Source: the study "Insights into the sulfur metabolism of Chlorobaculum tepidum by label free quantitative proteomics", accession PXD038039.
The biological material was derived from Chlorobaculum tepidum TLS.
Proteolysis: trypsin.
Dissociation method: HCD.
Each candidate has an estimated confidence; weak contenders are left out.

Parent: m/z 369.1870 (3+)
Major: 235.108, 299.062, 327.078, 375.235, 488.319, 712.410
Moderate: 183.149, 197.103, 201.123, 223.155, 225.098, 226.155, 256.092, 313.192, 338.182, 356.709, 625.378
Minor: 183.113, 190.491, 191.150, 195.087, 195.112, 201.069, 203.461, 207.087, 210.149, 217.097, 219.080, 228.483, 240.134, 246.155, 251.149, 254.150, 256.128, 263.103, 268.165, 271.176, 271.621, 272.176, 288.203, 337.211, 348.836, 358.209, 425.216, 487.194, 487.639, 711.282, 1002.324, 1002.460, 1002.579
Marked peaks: y2 at 288.203; y3 at 375.235; y4 at 488.319; y5 at 625.378; y5++ at 313.192; y6 at 712.410; y6++ at 356.709; y2-NH3 at 271.176; y3-NH3 at 358.209; a2 at 219.080; int(SHI) at 338.182; int(SHIS) at 425.216; int(DFSH) at 487.194
Possible peptides: {"MDFSHISIR": "99%"}
Matched intensity: 40%; From protein: UvrABC system protein A (uvrA1, Q8KBU3); Residues: 1-9